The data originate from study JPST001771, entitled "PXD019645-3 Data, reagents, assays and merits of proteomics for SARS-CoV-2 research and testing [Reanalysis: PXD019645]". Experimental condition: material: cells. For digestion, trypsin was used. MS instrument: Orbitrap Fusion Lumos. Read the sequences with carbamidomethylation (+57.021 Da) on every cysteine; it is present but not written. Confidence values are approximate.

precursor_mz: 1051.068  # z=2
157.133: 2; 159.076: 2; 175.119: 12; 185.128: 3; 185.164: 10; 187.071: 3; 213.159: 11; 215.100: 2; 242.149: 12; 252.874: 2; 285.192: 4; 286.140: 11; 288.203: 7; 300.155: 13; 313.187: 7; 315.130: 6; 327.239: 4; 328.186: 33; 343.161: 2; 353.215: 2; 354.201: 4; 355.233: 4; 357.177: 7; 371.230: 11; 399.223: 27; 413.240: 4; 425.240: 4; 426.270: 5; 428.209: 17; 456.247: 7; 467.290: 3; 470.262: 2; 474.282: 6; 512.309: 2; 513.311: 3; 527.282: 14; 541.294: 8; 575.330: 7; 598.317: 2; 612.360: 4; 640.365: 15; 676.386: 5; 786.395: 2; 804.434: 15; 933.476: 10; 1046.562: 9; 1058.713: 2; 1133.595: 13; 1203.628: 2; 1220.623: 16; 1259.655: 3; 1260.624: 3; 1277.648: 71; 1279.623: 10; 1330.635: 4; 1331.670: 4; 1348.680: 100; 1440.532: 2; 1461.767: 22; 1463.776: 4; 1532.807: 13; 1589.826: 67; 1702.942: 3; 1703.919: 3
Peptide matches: {"IVDAIGAIAGSSLEQTTWLR": "99%"}
Modified residues: none | Calculated monoisotopic mass: 2100.1215 Da | Bonds covered: 17 of 19 | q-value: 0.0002 | Neutral mass: 2100.121 Da
Explained peaks: 157.133 AI-CO internal, 159.076 DA-CO internal, 175.119 y1, 185.128 AI internal, 185.164 a2, 187.071 DA internal, 213.159 b2, 242.149 AIG internal, 286.140 VDA internal, 288.203 y2, 300.155 DAI internal, 313.187 AIGA internal, 328.186 b3, 355.233 IGAI internal, 357.177 DAIG internal, 371.230 a4, 399.223 b4, 474.282 y3, 512.309 b5, 575.330 y4, 640.365 b7, 804.434 y6, 933.476 y7, 1046.562 y8, 1133.595 y9, 1220.623 y10, 1260.624 y11-NH3, 1277.648 y11, 1348.680 y12, 1461.767 y13, 1532.807 y14, 1589.826 y15